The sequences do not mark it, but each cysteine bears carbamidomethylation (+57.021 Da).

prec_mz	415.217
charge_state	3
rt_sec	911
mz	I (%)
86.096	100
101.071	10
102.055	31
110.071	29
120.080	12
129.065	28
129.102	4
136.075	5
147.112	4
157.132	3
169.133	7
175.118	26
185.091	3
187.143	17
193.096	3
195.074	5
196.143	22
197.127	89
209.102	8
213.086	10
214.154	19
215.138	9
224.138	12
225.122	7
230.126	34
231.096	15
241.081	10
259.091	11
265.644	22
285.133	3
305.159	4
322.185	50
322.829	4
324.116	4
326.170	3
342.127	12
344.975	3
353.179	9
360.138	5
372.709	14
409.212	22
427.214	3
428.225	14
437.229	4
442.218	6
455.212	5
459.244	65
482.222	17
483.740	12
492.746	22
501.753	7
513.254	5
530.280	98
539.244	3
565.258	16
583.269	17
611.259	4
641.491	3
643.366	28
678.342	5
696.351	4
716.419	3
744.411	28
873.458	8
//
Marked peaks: 175.118 [y1+ +R]; 322.185 [y2+ +F]; 459.244 [y3+ +H]; 230.126 [y3++]; 530.280 [y4+ +A]; 265.644 [y4++]; 643.366 [y5+ +L]; 744.411 [y6+ +T]; 372.709 [y6++]; 873.458 [y7+ +E]; 437.229 [y7++]; 501.753 [y8++ +E]; 305.159 [y2-NH3+]; 442.218 [y3-NH3+]; 513.254 [y4-NH3+]; 428.225 [y7-H2O++]; 492.746 [y8-H2O++]; 224.138 [b2-H2O+]; 225.122 [b2-NH3+]; 353.179 [b3-H2O+]; 482.222 [b4-H2O+]; 583.269 [b5-H2O+]; 696.351 [b6-H2O+]; 101.071 [a1+]; 214.154 [a2+]; 409.212 [p-H2O+++]; 187.143 [int TL-CO]; 197.127 [int TL-H2O]; 209.102 [int AH]; 213.086 [int ET-H2O]; 215.138 [int TL]; 231.096 [int ET]; 241.081 [int EE-H2O]; 259.091 [int EE]; 285.133 [int HF]; 342.127 [int EET-H2O]; 360.138 [int EET]; 86.096 [L/I immonium]; 102.055 [E immonium]; 110.071 [H immonium]; 120.080 [F immonium]
Proposed peptide: QIEETLAHFR
Est. probability: 0.90
Chemical formula: C55H86N16O17; Explained intensity: 86%; Cleavages seen: 8 of 9; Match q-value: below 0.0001; Order not shown by the fragments: Q1-I2

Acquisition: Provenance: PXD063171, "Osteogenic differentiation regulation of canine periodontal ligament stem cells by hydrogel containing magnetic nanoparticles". The sample analysed here came from Canis lupus lupus. The sample: material: periodontal ligament stem cells. Digestion was done with trypsin. The instrument in this experiment was Q Exactive.